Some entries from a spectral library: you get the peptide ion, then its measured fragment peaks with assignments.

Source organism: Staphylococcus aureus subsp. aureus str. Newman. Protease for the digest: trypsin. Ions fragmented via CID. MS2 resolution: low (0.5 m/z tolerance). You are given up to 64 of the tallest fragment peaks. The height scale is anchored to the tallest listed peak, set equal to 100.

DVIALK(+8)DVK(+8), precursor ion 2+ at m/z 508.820
- [173.14:10]
- [187.09:11] <a2>
- [215.13:15] <b2>
- [223.06:8]
- [236.25:6] <y2-18>
- [251.11:8]
- [253.22:5] <y4(2+)>
- [254.22:37] <y2>
- [260.22:6]
- [268.23:7]
- [371.32:5] <a4>
- [399.19:9] <b4>
- [401.70:21]
- [403.26:5]
- [409.04:32]
- [422.57:6]
- [451.36:7] <y8(2+)>
- [452.26:6]
- [456.20:5]
- [464.47:5]
- [465.37:5]
- [466.35:5]
- [472.36:5]
- [480.40:31]
- [484.60:9]
- [486.51:5]
- [488.46:8]
- [490.49:34]
- [491.41:14]
- [494.54:5]
- [496.65:20]
- [497.48:7]
- [499.71:67] <prec-18(2+)>
- [500.35:12]
- [528.46:7]
- [537.00:19]
- [549.43:6]
- [589.32:17]
- [601.54:16]
- [605.85:6]
- [611.58:5]
- [616.48:5]
- [618.46:27] <y5>
- [637.09:100]
- [637.95:14]
- [654.48:14]
- [663.32:4]
- [663.97:14]
- [680.61:56]
- [681.48:8]
- [685.57:12]
- [689.57:24] <y6>
- [698.76:6]
- [727.48:5]
- [731.54:17]
- [745.55:9] <b7-18>
- [757.47:9]
- [762.62:11]
- [763.55:98] <b7>
- [801.70:4]
- [802.56:75] <y7>
- [816.61:40]
- [844.55:7] <b8-18>
- [903.54:15]
P(correct): 99%

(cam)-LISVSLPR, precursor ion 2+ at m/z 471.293
- [143.05:4] <a1>
- [211.25:2]
- [255.23:3] <y2-17>
- [256.22:38] <a2>
- [272.17:5] <y2>
- [284.18:17] <b2>
- [351.31:2]
- [353.26:3] <b3-18>
- [356.20:3]
- [357.25:1]
- [371.29:5] <b3>
- [385.37:7] <y3>
- [399.45:3]
- [404.29:2]
- [425.43:2]
- [426.27:1]
- [435.08:1]
- [439.74:3]
- [443.37:1]
- [448.87:6]
- [450.39:1]
- [451.41:1]
- [452.34:8] <b4-18>
- [453.38:4]
- [454.33:3]
- [456.61:2]
- [462.28:18] <prec-18(2+)>
- [465.09:1]
- [539.42:1]
- [557.35:4] <b5>
- [570.89:1]
- [571.55:8] <y5>
- [575.95:1]
- [614.34:3]
- [649.47:1]
- [652.38:2] <b6-18>
- [656.43:1]
- [657.58:3]
- [658.48:100] <y6>
- [659.12:5]
- [770.65:2]
- [771.62:5] <y7>
P(correct): 85%